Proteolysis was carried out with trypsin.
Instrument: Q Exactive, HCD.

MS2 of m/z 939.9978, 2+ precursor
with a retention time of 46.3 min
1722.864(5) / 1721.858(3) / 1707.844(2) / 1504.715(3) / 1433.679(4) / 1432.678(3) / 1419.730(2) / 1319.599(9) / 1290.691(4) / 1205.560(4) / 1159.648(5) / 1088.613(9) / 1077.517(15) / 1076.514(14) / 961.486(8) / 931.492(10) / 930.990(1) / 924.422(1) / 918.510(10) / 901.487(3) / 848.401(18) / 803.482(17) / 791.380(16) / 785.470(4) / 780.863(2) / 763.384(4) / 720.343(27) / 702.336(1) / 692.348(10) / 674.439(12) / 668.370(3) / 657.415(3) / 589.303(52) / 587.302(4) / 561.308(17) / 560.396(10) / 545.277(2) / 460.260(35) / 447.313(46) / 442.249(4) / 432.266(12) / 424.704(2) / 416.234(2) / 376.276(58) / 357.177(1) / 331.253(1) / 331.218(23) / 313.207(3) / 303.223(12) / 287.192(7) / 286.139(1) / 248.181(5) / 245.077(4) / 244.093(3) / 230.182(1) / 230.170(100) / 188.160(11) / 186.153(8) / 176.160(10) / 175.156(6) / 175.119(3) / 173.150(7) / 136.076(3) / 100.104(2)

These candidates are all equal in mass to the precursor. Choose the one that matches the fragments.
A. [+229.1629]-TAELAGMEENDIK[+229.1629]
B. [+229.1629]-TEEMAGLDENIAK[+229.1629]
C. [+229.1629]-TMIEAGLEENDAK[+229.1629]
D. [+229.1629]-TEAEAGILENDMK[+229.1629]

Candidate B. b and y ion matches: 2 for A, 21 for B, 4 for C and 5 for D.

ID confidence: 99%
Annotation: 376.276: y1, 447.313: y2, 560.396: y3, 674.439: y4, 803.482: y5, 918.510: y6, 1088.613: y8, 1159.648: y9, 1290.691: y10, 1419.730: y11, 331.218: b1, 460.260: b2, 589.303: b3, 720.343: b4, 791.380: b5, 848.401: b6, 961.486: b7, 1076.514: b8, 1205.560: b9, 1319.599: b10, 1432.678: b11, 657.415: y4-NH3, 785.470: y5-H2O, 901.487: y6-NH3, 442.249: b2-H2O, 702.336: b4-H2O, 303.223: a1, 432.266: a2, 561.308: a3, 692.348: a4, 763.384: a5, 930.990: prec-H2O++, 931.492: prec-NH3++, 244.093: internal-EN, 245.077: internal-DE, 286.139: internal-GLD, 357.177: internal-ENI, 230.170: cleaved tag, 1077.517: b8 isotope, 1433.679: b11 isotope